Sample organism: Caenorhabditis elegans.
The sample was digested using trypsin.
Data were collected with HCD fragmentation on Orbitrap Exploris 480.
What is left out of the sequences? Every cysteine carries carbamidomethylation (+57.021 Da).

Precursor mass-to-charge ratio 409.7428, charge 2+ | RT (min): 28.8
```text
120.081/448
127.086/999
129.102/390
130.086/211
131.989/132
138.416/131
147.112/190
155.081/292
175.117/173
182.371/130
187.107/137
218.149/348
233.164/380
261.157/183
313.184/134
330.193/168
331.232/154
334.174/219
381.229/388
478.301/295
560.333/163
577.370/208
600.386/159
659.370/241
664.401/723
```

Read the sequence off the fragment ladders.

The precursor's neutral mass is 817.471 Da, given m/z 409.7428 and charge 2+.

y ladder from the C-terminus, baseline water + proton = 19.018:
y1 147.112: +128.094 = K
y2 218.149: +71.037 = A
y3 331.232: +113.083 = L/I
y4 478.301: +147.069 = F
y5 577.370: +99.069 = V
y6 664.401: +87.031 = S
What is left from the last y ion to MH+: 154.08 = a gap, perhaps G + P

Sequence with mass gaps: <154.08>SVFLAK. L stands for leucine or isoleucine, which have the same mass.

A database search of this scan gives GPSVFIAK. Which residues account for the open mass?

The gap of 154.08 is GP, calculated 154.074.
The whole peptide comes to 817.470 Da, against 817.471 measured.

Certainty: 99%
Ions assigned:
147.112,y1
218.149,y2
331.232,y3
478.301,y4
577.370,y5
664.401,y6
381.229,y7 2+
155.081,b2
129.102,y1-H2O
130.086,y1-NH3
127.086,a2
187.107,SV internal
233.164,FI-CO internal
261.157,FI internal
334.174,SVF internal
120.081,F immonium